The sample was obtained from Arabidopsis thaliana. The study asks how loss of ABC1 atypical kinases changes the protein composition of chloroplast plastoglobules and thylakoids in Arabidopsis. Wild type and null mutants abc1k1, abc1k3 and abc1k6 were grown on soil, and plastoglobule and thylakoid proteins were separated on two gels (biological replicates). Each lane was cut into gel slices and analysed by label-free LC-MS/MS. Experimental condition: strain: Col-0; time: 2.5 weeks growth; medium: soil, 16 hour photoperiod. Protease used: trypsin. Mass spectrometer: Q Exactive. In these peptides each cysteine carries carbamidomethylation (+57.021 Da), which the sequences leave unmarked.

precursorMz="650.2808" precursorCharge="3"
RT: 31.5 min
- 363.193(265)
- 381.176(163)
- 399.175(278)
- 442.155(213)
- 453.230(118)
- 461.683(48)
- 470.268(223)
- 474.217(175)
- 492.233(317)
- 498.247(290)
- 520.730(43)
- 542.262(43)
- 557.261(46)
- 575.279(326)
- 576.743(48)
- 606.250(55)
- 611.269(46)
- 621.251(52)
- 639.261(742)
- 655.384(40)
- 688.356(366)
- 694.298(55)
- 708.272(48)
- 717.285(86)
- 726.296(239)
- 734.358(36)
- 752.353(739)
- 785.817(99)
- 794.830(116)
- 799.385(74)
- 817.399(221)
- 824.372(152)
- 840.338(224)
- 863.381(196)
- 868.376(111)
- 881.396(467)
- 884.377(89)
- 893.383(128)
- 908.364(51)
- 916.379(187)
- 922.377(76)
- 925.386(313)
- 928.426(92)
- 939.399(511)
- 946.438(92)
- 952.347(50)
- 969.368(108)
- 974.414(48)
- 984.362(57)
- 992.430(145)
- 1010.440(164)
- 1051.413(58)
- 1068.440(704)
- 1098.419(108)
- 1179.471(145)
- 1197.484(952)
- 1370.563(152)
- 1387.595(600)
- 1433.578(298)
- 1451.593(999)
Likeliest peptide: VNFHPNDDEELM[Oxidation]ETDK (prob. 0.99)
Calculated mass: 1947.8156 Da
Precursor error: +2.5 ppm
Matched intensity: 77%
Bond coverage: 10 of 15
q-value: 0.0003
Precursor neutral mass: 1947.821 Da
Order not fixed by the main ion series: N2-F3, P5-D7, T14-K16
Peak assignments: 363.193: y3, 474.217: y4-H2O, 492.233: y4, 498.247: b4, 621.251: y5-H2O, 639.261: y5, 688.356: y6-CH4SO, 694.298: y12-CH4SO++, 726.296: y12++, 752.353: y6, 785.817: y13-H2O++, 794.830: y13++, 817.399: y7-CH4SO, 824.372: b7, 863.381: y7-H2O, 881.396: y7, 893.383: y15-CH4SO++, 916.379: y15-H2O++, 922.377: b8-NH3, 925.386: y15++, 939.399: b8, 946.438: y8-CH4SO, 992.430: y8-H2O, 1010.440: y8, 1051.413: b9-NH3, 1068.440: b9, 1179.471: b10-H2O, 1197.484: b10, 1387.595: y12-CH4SO, 1433.578: y12-H2O, 1451.593: y12